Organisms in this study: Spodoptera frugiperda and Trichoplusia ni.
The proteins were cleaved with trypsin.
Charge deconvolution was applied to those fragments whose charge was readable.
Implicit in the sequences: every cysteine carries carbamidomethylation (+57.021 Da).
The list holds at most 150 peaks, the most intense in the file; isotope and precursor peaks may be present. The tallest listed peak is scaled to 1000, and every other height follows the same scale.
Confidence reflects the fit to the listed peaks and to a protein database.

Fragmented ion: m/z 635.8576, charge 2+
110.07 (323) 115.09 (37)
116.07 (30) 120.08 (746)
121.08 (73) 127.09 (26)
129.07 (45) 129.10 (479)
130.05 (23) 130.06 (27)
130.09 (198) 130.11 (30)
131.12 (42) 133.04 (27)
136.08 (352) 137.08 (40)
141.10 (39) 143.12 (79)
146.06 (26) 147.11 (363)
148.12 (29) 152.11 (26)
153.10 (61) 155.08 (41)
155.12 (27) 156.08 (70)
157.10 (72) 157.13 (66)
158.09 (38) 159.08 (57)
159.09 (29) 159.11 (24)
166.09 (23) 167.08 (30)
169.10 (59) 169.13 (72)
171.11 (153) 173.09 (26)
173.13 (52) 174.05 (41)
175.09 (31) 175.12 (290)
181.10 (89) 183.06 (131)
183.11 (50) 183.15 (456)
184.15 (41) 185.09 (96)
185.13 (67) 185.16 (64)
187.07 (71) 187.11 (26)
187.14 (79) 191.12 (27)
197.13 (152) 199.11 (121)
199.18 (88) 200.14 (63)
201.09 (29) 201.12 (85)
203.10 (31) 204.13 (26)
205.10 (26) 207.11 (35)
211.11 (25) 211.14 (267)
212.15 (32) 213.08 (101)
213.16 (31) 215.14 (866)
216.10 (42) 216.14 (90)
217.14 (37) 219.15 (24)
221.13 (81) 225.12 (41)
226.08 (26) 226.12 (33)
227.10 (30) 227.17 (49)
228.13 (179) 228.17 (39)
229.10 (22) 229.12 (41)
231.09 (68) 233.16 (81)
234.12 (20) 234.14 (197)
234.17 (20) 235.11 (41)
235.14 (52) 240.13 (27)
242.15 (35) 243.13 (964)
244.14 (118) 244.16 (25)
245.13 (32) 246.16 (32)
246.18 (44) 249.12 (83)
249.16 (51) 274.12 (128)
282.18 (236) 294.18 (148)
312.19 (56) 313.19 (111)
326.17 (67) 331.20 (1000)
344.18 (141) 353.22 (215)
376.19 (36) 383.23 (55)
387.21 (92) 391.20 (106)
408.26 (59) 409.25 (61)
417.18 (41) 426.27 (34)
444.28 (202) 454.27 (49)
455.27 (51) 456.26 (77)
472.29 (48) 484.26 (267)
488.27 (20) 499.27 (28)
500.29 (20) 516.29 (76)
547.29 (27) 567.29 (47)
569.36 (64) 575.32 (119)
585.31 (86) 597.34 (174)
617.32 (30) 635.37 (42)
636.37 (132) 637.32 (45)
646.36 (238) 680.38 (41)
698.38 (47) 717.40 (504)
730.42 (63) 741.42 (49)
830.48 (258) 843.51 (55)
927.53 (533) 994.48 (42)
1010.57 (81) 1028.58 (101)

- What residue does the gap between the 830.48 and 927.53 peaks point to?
  The observed gap, 97.05, agrees with the residue mass of proline (P), 97.05.

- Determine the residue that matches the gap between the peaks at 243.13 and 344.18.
  The gap amounts to 101.05; the matching residue is threonine (T) at residue mass 101.05.

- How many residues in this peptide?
  It contains 12 residues.

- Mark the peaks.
  147.11: y1 +K
234.14: y2 +S
331.20: y3 +P
444.28: y4 +L
575.32: y5 +M
646.36: y6 +A
717.40: y7 +A
830.48: y8 +L
927.53: y9 +P
1028.58: y10 +T
243.13: b2 +LE
344.18: b3 +T
129.10: y1-H2O
130.09: y1-NH3
313.19: y3-H2O
426.27: y4-H2O
1010.57: y10-H2O
225.12: b2-H2O
326.17: b3-H2O
215.14: a2
157.10: internal PS-CO
157.13: internal LA-CO
167.08: internal PS-H2O
171.11: internal TP-CO
181.10: internal TP-H2O
183.15: internal PL-CO
185.09: internal PS
185.13: internal LA
199.11: internal TP
211.14: internal PL
217.14: internal ML-CO
245.13: internal ML
274.12: internal AAM
282.18: internal PLA
294.18: internal TPL-H2O
312.19: internal TPL
353.22: internal PLAA
383.23: internal TPLA
387.21: internal LAAM
484.26: internal PLAAM
597.34: internal PLAAML
148.12: y1 M+1
184.15: internal PL-CO M+1
212.15: internal PL M+1
216.14: a2 M+1
244.14: b2 M+1

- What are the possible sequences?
  LETPLAAMLPSK 0.99

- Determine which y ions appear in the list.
  y1, y2, y3, y4, y5, y6, y7, y8, y9 and y10.